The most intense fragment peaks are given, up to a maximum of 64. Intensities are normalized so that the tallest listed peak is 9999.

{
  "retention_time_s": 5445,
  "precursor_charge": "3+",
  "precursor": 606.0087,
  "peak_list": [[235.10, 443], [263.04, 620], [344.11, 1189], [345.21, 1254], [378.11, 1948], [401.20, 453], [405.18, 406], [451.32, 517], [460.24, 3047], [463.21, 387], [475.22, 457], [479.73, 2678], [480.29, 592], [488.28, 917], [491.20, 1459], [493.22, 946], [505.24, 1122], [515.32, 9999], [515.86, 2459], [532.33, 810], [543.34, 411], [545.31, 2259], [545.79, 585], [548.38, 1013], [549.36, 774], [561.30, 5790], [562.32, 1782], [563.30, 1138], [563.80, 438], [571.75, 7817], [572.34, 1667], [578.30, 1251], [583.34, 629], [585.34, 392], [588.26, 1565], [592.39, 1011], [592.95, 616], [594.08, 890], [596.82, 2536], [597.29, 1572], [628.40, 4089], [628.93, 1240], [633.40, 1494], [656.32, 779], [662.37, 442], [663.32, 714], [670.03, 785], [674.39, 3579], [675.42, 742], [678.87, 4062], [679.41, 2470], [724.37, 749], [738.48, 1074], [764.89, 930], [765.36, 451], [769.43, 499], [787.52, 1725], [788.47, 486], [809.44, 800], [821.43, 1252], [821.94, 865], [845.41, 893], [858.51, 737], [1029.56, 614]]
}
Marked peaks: 345.21 is y_3, 460.24 is y_4, 561.30 is y_5, 674.39 is y_6, 787.52 is y_7, 858.51 is y_8, 592.39 is y_11^2, 633.40 is b_4, 845.41 is b_6, 479.73 is b_7^2, 1029.56 is b_8, 515.32 is b_8^2, 571.75 is b_9^2, 678.87 is b_11^2, 764.89 is b_13^2, 821.43 is b_14^2, 543.34 is y_5-H2O, 656.32 is y_6-H2O, 769.43 is y_7-H2O, 583.34 is y_11-H2O^2, 670.03 is b_11-H2O^2, 405.18 is a_2, 675.42 is y_6 13C, 788.47 is y_7 13C
Best match: (+304.21)-GAEAPDLALLTDGLR [confident]
PTMs: a TMTpro tag on the N-terminus; Molecular formula: C73[13C]7H135N19[15N]2O26; Calculated mass: 1815.0063 Da; Mass error: -1.1 ppm; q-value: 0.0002; Species: Streptomyces formicae; Neutral mass: 1815.004 Da; Order not fixed by the main ion series: G1-A4, P5-D6

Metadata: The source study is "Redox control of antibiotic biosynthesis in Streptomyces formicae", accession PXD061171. The sample was obtained from Streptomyces formicae. The sample: material: whole-cell biomass; medium: SFM agar; time: 5 days growth. Proteins were subjected to digestion with trypsin. Note that the data were acquired on Orbitrap Eclipse with CID fragmentation. Fragment tolerance: 0.5 m/z.